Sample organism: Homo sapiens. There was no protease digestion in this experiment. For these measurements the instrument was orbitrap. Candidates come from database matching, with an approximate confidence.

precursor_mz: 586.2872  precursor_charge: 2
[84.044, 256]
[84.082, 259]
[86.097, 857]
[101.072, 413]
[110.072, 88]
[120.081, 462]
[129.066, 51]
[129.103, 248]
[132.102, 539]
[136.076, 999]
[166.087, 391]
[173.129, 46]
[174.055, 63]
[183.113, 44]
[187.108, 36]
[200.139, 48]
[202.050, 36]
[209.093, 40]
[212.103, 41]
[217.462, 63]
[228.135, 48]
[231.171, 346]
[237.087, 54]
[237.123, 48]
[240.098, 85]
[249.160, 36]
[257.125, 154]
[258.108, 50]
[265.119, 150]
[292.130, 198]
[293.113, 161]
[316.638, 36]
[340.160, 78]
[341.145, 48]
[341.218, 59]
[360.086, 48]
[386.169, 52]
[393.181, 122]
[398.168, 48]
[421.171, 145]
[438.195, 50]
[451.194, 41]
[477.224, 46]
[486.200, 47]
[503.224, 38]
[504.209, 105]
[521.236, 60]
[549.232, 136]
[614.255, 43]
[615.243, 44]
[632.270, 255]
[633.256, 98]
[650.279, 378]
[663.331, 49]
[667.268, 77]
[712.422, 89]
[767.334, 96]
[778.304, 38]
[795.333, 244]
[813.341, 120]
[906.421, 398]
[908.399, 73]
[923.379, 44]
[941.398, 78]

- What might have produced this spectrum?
  1. YEQQTYQVI (confident)

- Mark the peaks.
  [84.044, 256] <immonium E-H2O>
[84.082, 259] <unassigned>
[86.097, 857] <immonium L/I>
[101.072, 413] <immonium Q>
[110.072, 88] <unassigned>
[120.081, 462] <unassigned>
[129.066, 51] <unassigned>
[129.103, 248] <unassigned>
[132.102, 539] <y1>
[136.076, 999] <immonium Y>
[166.087, 391] <unassigned>
[173.129, 46] <unassigned>
[174.055, 63] <unassigned>
[183.113, 44] <unassigned>
[187.108, 36] <unassigned>
[200.139, 48] <internal QV-CO>
[202.050, 36] <unassigned>
[209.093, 40] <unassigned>
[212.103, 41] <unassigned>
[217.462, 63] <unassigned>
[228.135, 48] <internal QV>
[231.171, 346] <y2>
[237.087, 54] <unassigned>
[237.123, 48] <unassigned>
[240.098, 85] <internal EQ-H2O>
[249.160, 36] <unassigned>
[257.125, 154] <internal QQ>
[258.108, 50] <internal EQ>
[265.119, 150] <a2>
[292.130, 198] <internal YQ>
[293.113, 161] <b2>
[316.638, 36] <unassigned>
[340.160, 78] <unassigned>
[341.145, 48] <unassigned>
[341.218, 59] <y3-H2O>
[360.086, 48] <unassigned>
[386.169, 52] <internal EQQ>
[393.181, 122] <a3>
[398.168, 48] <unassigned>
[421.171, 145] <b3>
[438.195, 50] <unassigned>
[451.194, 41] <unassigned>
[477.224, 46] <unassigned>
[486.200, 47] <unassigned>
[503.224, 38] <unassigned>
[504.209, 105] <unassigned>
[521.236, 60] <a4>
[549.232, 136] <b4>
[614.255, 43] <unassigned>
[615.243, 44] <unassigned>
[632.270, 255] <b5-H2O>
[633.256, 98] <b5-NH3>
[650.279, 378] <b5>
[663.331, 49] <unassigned>
[667.268, 77] <unassigned>
[712.422, 89] <unassigned>
[767.334, 96] <unassigned>
[778.304, 38] <unassigned>
[795.333, 244] <b6-H2O>
[813.341, 120] <b6>
[906.421, 398] <unassigned>
[908.399, 73] <unassigned>
[923.379, 44] <b7-H2O>
[941.398, 78] <b7>